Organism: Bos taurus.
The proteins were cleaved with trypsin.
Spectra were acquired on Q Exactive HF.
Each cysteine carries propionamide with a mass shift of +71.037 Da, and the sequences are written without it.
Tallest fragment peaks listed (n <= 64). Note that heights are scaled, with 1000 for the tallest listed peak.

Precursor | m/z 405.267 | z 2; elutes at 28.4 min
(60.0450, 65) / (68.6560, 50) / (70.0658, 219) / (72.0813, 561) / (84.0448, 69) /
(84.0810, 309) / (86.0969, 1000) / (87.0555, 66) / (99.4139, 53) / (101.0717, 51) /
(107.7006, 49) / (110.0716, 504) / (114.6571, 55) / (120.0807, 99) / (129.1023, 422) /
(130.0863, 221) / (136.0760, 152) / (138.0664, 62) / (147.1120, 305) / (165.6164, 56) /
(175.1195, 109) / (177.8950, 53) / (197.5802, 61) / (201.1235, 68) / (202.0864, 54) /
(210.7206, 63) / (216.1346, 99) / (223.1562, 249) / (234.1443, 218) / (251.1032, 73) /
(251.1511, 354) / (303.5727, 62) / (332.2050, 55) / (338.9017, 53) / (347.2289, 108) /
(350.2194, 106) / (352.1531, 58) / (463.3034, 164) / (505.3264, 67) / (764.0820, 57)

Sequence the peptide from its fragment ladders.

Precursor neutral mass is 808.519 Da (m/z 405.267, charge state 2+).

y series, read from the C-terminus, starting from water plus a proton (19.018):
y1 147.1120: +128.0942 = K
y2 234.1443: +87.0323 = S
y3 347.2289: +113.0846 = L/I
Last y ion to whole peptide (MH+): 462.30 = a gap of unknown composition

b-ion series, N-terminus onward, starting at 1.007 (a proton):
b2 251.1511: +250.1438 = perhaps H + L/I (order unknown)
b3 350.2194: +99.0683 = V
b4 463.3034: +113.0840 = L/I
From: last b ion; to: whole peptide (MH+ - H2O); difference: 328.21 = a gap of unknown composition

Partial sequence: <250.1438>VLLSK. I and L are not distinguished.

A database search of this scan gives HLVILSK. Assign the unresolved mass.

250.1438: HL, 250.143 by calculation
The peptide's calculated mass is 808.517 Da.

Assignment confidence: 0.98
Explained peaks: 86.0969 = L/I immonium; 72.0813 = V immonium; 110.0716 = H immonium; 129.1023 = y(1)-H2O; 251.1511 = b(2); 84.0810 = K-NH3 immonium; 147.1120 = y(1); 223.1562 = a(2); 130.0863 = y(1)-NH3; 234.1443 = y(2); 463.3034 = b(4); 347.2289 = y(3); 350.2194 = b(3); 216.1346 = y(2)-H2O; 201.1235 = int LS; 60.0450 = S immonium; 332.2050 = b(3)-H2O